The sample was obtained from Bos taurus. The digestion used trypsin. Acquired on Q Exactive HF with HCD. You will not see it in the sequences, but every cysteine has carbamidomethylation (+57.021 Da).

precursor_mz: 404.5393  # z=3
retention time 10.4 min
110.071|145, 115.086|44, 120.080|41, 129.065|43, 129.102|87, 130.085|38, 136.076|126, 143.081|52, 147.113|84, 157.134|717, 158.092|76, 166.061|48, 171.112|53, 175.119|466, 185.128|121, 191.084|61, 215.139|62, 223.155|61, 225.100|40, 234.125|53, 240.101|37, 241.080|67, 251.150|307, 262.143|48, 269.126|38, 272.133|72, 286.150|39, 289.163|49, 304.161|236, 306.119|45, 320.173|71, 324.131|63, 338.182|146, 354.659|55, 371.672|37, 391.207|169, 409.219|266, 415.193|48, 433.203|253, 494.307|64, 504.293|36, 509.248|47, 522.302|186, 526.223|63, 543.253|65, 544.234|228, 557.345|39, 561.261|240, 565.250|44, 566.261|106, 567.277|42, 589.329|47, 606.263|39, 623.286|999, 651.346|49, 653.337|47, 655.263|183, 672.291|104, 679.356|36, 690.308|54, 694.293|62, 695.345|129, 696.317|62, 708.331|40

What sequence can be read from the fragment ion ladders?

At charge 3+, a precursor m/z of 404.5393 gives a neutral mass of 1210.596 Da.

y ladder as read from the C-terminus, with water plus a proton (19.018) as the base:
y1 175.119: +156.101 = R
y2 304.161: +129.042 = E
y3 433.203: +129.042 = E
y4 561.261: +128.058 = Q
y5 690.308: +129.047 = E
From the final y ion to the whole peptide (MH+): 521.30 = residues not identified by this step

Reading from the N-terminal end, the b series starts at a proton (1.007):
b2 251.150: +250.143 = maybe H + L/I; order not shown
b3 338.182: +87.032 = S
b4 409.219: +71.037 = A
b5 522.302: +113.083 = L/I
b6 651.346: +129.044 = E

Partial sequence: [250.143]SALEQEER. L = Leu or Ile.

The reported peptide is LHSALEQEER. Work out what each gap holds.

Gap 250.143 -> LH (250.143)
Its calculated mass is 1210.594 Da, and the precursor gives 1210.596.

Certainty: almost certain
Fragment matches: H immonium at 110.071, AL-CO internal at 157.134, y1-NH3 at 158.092, y1 at 175.119, AL internal at 185.128, a2 at 223.155, HS internal at 225.100, b2 at 251.150, y4-H2O(2+) at 272.133, y2-H2O at 286.150, y2 at 304.161, b3-H2O at 320.173, b3 at 338.182, b4-H2O at 391.207, b4 at 409.219, y3-H2O at 415.193, y3 at 433.203, a5 at 494.307, b5-H2O at 504.293, b5 at 522.302, y4-H2O at 543.253, y4-NH3 at 544.234, y4 at 561.261, b6 at 651.346, y5-H2O at 672.291, y5 at 690.308